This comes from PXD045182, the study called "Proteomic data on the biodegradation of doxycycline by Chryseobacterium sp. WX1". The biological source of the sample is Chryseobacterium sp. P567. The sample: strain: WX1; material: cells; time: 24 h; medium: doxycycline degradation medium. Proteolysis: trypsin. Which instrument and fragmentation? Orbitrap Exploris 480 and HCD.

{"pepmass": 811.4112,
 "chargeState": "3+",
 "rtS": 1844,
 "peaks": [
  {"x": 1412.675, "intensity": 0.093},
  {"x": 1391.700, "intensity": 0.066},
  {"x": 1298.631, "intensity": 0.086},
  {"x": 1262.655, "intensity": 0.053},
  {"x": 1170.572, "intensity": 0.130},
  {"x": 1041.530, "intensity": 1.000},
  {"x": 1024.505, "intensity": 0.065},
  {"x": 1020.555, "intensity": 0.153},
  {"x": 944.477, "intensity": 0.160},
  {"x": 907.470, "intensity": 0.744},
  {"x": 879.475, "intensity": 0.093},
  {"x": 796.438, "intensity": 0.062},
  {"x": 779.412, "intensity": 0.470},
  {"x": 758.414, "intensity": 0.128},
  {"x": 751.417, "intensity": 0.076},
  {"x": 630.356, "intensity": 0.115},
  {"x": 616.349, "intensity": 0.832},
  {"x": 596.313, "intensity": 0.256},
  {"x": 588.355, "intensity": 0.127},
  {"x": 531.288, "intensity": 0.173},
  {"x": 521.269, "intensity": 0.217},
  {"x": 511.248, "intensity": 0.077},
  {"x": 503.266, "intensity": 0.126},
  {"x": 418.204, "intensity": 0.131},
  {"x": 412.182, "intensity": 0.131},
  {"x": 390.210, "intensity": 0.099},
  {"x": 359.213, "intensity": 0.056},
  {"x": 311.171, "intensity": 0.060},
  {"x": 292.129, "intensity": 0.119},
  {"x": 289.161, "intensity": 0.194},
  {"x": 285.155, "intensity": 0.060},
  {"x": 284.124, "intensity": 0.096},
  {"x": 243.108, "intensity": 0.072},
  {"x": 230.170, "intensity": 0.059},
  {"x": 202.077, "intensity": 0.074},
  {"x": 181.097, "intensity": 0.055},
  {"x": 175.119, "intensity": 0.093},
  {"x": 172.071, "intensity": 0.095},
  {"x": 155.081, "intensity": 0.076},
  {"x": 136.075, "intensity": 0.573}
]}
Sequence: [+229.1629]-ESGLYQINGAEPGEQVIENR [high, 99%]
Theoretical neutral mass: 2431.2182 Da
Precursor error: -2.7 ppm
Backbone bonds with an ion: 16 of 19
Neutral mass: 2431.212 Da
Residues the ladder does not order: S2-G3, G9-A10, G13-E14
Marked peaks: 136.075 -> immonium Y; 155.081 -> internal PG; 172.071 -> internal NG; 175.119 -> y1; 230.170 -> intact tag; 243.108 -> internal NGA; 284.124 -> internal EPG; 285.155 -> internal ING; 289.161 -> y2; 292.129 -> internal YQ; 359.213 -> b1; 412.182 -> internal PGEQ; 418.204 -> y3; 503.266 -> b3; 511.248 -> internal PGEQV; 521.269 -> y9^2; 531.288 -> y4; 588.355 -> a4; 616.349 -> b4; 630.356 -> y5; 751.417 -> a5; 758.414 -> y6; 779.412 -> b5; 879.475 -> a6; 907.470 -> b6; 944.477 -> y8; 1020.555 -> b7; 1024.505 -> y9-NH3; 1041.530 -> y9; 1170.572 -> y10; 1262.655 -> b10; 1298.631 -> y12; 1391.700 -> b11; 1412.675 -> y13